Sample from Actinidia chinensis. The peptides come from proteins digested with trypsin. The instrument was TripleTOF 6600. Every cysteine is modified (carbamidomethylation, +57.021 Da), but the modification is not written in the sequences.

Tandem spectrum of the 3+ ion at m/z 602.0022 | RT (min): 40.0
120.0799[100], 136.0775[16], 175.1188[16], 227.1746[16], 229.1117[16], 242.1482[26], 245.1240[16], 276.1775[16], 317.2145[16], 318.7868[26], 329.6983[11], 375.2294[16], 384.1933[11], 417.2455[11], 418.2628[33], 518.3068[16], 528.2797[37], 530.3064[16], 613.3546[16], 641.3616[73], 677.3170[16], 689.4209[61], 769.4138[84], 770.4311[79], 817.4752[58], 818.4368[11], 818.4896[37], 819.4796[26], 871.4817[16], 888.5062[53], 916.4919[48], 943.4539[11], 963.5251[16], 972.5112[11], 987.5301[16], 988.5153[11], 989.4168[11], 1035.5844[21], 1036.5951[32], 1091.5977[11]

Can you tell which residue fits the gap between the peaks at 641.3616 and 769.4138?
Peak-to-peak difference 128.0522; matches glutamine (Q), residue mass 128.0586.

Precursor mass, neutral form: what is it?
1802.985 Da, found by subtracting 1.00728 from the m/z and multiplying the difference by 3.

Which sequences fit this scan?
REELLQFAQSAITGLK - 0.99

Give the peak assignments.
120.0799: imm F, 227.1746: int LL, 242.1482: int LQ, 317.2145: y3, 418.2628: y4, 528.2797: b4, 641.3616: b5, 689.4209: y7, 769.4138: b6, 817.4752: y8, 871.4817: y9-17, 888.5062: y9, 916.4919: b7, 987.5301: b8, 1035.5844: y10

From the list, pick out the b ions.
b4, b5, b6, b7 and b8.

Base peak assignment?
It is imm F at m/z 120.0799: the immonium ion of phenylalanine.